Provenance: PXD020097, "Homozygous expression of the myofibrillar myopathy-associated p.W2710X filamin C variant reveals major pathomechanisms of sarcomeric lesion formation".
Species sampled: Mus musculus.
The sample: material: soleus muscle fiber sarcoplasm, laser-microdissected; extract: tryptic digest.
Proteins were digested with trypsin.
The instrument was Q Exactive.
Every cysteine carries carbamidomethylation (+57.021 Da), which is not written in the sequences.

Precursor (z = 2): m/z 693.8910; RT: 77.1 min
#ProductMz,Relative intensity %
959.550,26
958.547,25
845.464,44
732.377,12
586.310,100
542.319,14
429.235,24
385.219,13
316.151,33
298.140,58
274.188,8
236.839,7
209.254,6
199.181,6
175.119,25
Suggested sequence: DSLLIIQW(ox)NIR
Match probability: 70%
Measured neutral mass: 1385.767 Da
Peaks accounted for:
ion	m/z
y1	175.12
y5	732.38
y6	845.46
y7	958.55
b3	316.15
b4	429.24
b5	542.32
y3-NH3	385.22
y4-H2O	586.31
b3-H2O	298.14
y7 13C	959.55